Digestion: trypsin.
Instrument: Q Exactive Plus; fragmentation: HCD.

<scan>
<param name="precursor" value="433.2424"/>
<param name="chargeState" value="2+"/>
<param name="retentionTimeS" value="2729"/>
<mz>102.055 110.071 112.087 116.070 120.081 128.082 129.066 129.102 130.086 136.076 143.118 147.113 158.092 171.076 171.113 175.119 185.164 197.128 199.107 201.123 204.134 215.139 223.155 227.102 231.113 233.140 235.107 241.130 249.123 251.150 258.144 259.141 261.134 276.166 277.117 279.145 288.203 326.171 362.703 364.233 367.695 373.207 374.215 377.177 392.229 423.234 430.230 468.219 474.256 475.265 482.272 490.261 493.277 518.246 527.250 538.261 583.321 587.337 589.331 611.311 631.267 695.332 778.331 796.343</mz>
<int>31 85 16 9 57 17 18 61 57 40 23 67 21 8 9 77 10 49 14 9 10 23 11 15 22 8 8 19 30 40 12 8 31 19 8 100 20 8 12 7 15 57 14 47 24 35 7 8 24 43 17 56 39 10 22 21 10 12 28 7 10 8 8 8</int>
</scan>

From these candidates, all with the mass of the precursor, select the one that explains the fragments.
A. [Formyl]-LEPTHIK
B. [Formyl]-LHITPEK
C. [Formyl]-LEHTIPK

The answer is B. Series b and y, matched ions: 2 for A, 8 for B and 2 for C.

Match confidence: 0.85
Assignments: y1+ +K 147.113 | y3+ +PE 373.207 | y4+ +T 474.256 | y5+ +I 587.337 | y6++ +H 362.703 | b2+ +[Formyl]-LH 279.145 | b3+ +I 392.229 | b4+ +T 493.277 | y1-H2O+ 129.102 | y1-NH3+ 130.086 | y2-H2O+ 258.144 | b2-H2O+ 261.134 | b3-H2O+ 374.215 | b4-H2O+ 475.265 | a2+ 251.150 | a3+ 364.233 | imm. E 102.055 | imm. H 110.071